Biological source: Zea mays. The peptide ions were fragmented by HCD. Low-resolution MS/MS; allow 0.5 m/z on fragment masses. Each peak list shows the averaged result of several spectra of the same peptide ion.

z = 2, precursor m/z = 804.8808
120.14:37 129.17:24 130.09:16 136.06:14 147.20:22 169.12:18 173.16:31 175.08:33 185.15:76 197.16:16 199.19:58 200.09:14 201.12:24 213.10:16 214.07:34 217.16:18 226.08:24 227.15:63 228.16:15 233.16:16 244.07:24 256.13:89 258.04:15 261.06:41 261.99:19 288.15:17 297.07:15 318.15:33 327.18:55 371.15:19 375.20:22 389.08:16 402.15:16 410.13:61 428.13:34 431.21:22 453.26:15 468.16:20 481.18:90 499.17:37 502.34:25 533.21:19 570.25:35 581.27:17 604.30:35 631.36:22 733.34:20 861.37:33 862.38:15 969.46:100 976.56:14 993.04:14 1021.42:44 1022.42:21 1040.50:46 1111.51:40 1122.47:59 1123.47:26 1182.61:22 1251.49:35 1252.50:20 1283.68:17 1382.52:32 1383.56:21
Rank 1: LLMETC[Carbamidomethyl]QEAMNLR - 99%
Intensity explained: 33%; Bonds covered: 11 of 12
Fragment ions:
ion	m/z
y1	175.08
a2	199.19
b2	227.15
y2	288.15
y3	402.15
y7^2+	431.21
y8-18^2+	502.34
y4	533.21
b5-18	570.25
y5	604.30
y6	733.34
y7	861.37
y7 isotope	862.38
y8	1021.42
y8 isotope	1022.42
y9	1122.47
y9 isotope	1123.47
y10	1251.49
y10 isotope	1252.50
y11	1382.52
y11 isotope	1383.56